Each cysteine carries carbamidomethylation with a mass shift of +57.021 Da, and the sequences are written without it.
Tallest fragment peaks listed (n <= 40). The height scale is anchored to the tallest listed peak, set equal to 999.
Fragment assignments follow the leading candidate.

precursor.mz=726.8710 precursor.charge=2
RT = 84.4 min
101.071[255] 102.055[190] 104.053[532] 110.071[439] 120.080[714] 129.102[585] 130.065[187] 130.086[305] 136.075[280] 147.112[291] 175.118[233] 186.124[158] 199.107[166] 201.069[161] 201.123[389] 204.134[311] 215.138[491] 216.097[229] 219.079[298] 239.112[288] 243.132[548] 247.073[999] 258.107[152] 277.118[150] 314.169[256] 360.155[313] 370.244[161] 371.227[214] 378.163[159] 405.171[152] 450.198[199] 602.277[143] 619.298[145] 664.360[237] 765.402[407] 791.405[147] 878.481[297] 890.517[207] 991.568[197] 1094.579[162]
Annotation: 147.112 [y1 +K], 664.360 [y5], 765.402 [y6 +T], 878.481 [y7 +L], 247.073 [b2 +MD], 360.155 [b3 +L], 129.102 [y1-H2O], 130.086 [y1-NH3], 370.244 [y3-H2O], 371.227 [y3-NH3], 219.079 [a2], 378.163 [int TFE], 405.171 [int FEQ], 101.071 [immonium Q], 102.055 [immonium E], 104.053 [immonium M], 120.080 [immonium F]
Likeliest peptide: MDLSQLTFEQLK
Assignment confidence: high
Modifications: none | Precursor mass error: -3.8 ppm | Matched intensity: 52% | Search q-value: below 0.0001 | Residues whose order the peaks leave open: M1-D2, S4-Q5, F8-L11

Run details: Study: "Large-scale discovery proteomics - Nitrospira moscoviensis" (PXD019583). The sample was sourced from Nitrospira moscoviensis. The proteins were cleaved with trypsin. Note that the instrument was Q Exactive.